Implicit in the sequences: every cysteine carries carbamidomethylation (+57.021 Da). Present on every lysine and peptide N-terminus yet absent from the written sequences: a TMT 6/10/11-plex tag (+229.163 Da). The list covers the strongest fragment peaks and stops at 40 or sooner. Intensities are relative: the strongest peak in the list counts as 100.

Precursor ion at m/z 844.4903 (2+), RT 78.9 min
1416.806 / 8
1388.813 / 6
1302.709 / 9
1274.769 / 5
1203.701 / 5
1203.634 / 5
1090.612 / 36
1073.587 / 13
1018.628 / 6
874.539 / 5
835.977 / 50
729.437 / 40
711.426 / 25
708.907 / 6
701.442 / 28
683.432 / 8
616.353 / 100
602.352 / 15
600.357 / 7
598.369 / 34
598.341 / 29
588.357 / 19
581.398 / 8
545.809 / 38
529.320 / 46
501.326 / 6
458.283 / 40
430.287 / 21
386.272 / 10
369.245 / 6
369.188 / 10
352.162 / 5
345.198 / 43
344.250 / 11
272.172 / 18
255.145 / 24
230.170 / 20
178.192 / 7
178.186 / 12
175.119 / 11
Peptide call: RVLFETDLVNPR
Confidence: secure
Other possibilities: none
Molecular formula: C73[13C]4H127N20[15N]O21
Theoretical neutral mass: 1686.9620 Da
Bonds covered: 7 of 11
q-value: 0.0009
Source protein: Nidogen-1 (NID1, P14543)
Organism: Homo sapiens
Neutral mass: 1686.966 Da
Peak annotations: y1 175.119 | y2 272.172 | y5 598.369 | y10 1203.634 | y11 1302.709 | b1 386.272 | b5 874.539 | b7 1090.612 | b7++ 545.809 | b8 1203.701 | b8++ 602.352 | b10 1416.806 | b10++ 708.907 | y2-NH3 255.145 | y3-NH3 369.188 | b3-NH3 581.398 | b7-NH3 1073.587 | a10 1388.813 | precursor-NH3++ 835.977 | whole tag 230.170

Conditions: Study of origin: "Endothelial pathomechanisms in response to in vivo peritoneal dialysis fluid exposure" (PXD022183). Origin (species): Homo sapiens. The digestion used trypsin. Note that the data were acquired on Q Exactive with HCD fragmentation.